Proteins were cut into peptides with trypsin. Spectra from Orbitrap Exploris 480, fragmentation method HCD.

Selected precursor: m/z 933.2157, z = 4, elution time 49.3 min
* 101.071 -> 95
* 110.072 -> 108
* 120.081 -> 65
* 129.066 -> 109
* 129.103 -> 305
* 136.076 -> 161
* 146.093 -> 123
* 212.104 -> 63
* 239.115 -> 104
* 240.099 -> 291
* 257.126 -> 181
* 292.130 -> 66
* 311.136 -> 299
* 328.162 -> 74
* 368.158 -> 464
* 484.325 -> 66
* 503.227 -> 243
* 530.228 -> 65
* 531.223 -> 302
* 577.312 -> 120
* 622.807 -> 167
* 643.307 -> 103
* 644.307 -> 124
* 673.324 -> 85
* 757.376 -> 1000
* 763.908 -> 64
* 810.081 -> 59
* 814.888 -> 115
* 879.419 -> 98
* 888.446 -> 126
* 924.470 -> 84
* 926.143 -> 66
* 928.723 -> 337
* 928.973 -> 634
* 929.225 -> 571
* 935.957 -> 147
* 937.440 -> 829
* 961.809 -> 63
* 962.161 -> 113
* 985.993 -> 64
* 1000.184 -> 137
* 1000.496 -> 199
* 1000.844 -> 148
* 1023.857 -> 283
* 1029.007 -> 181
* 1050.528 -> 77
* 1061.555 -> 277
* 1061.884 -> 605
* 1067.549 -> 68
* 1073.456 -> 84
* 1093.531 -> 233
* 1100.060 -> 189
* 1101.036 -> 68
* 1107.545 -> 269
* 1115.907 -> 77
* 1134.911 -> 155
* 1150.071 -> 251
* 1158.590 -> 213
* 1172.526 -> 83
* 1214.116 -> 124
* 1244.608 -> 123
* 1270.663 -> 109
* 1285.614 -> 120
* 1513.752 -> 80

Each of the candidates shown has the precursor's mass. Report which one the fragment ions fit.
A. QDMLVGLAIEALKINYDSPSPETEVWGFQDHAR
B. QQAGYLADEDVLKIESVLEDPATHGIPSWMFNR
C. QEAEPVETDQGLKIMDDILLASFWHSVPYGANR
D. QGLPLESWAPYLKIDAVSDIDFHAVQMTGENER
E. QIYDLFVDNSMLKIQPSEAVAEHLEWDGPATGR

B, QQAGYLADEDVLKIESVLEDPATHGIPSWMFNR. b and y ions matched in the spectrum: 3 for A, 22 for B, 1 for C, 2 for D and 1 for E.

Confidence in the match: 0.99
Peaks accounted for: y7+ at 937.44, y8+ at 1050.53, y9+ at 1107.55, y10+ at 1244.61, y10++ at 622.81, y11++ at 673.32, y13+ at 1513.75, y13++ at 757.38, y14++ at 814.89, y15++ at 879.42, y16++ at 935.96, y18++ at 1029.01, y19++ at 1093.53, y20++ at 1150.07, y21++ at 1214.12, y22++ at 1270.66, y27+++ at 1023.86, y28+++ at 1061.56, y29+++ at 1115.91, y30+++ at 1134.91, y31+++ at 1158.59, b2+ at 257.13, b3+ at 328.16, b2-H2O+ at 239.12, b2-NH3+ at 240.10, b3-NH3+ at 311.14, b4-NH3+ at 368.16, b5-NH3+ at 531.22, b6-NH3+ at 644.31, b10-H2O+ at 1073.46, b11-H2O+ at 1172.53, b12-H2O+ at 1285.61, b14-H2O++ at 763.91, b20-H2O++ at 1100.06, a1+ at 101.07, prec-H2O++++ at 928.72, prec-NH3++++ at 928.97, internal AG at 129.07, internal AGY at 292.13, internal PATHGI at 577.31, imm H at 110.07, imm F at 120.08, imm Y at 136.08, prec-NH3++++ iso1 at 929.23, y28+++ iso1 at 1061.88